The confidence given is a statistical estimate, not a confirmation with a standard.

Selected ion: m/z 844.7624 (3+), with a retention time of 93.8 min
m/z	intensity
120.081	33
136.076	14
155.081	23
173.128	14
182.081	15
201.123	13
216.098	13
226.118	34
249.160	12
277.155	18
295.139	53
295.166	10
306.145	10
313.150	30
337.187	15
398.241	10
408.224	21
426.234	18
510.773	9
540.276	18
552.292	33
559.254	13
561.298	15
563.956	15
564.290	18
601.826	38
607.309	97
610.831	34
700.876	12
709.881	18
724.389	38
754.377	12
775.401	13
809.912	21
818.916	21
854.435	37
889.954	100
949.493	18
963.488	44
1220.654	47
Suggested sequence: RPSFVHPGAATVPTMSAAFPGASLY
Assignment confidence: high
Not ruled out: none close
Theoretical neutral mass: 2531.2631 Da
Precursor mass error: +0.9 ppm
Matched intensity: 83%
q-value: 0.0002
Taxon: Homo sapiens
Order not shown by the fragments: R1-H6, P7-A9, P13-T14, P20-S23
Matched peaks: 889.954 is b18^2; 607.309 is y6; 1220.654 is b12; 963.488 is b19^2; 601.826 is b12-18^2; 724.389 is b6; 854.435 is b17^2; 610.831 is b12^2; 226.118 is internal-PGA; 120.081 is F immonium; 552.292 is b11-18^2; 313.150 is internal-PGAS; 155.081 is internal-PG; 818.916 is b16^2; 809.912 is b16-18^2; 949.493 is b9; 709.881 is b14^2; 426.234 is internal-PGASL; 277.155 is y2-18; 561.298 is b11^2; 182.081 is y1; 173.128 is internal-TV-28; 136.076 is Y immonium; 559.254 is internal-PTMSAA; 201.123 is internal-TV; 216.098 is internal-GAS; 775.401 is b15^2; 754.377 is y7; 700.876 is b14-18^2; 295.166 is y2; 510.773 is b10^2

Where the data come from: Source organism: Homo sapiens. Conditions of this sample: material: prefrontal cortex, sarkosyl-insoluble filament extract; clinical group: FTLD-TDP type C; extract: sarkosyl-insoluble, chymotrypsin digest; fraction: 3. Digest: chymotrypsin. The instrument was Q Exactive Plus, and the fragmentation method was HCD.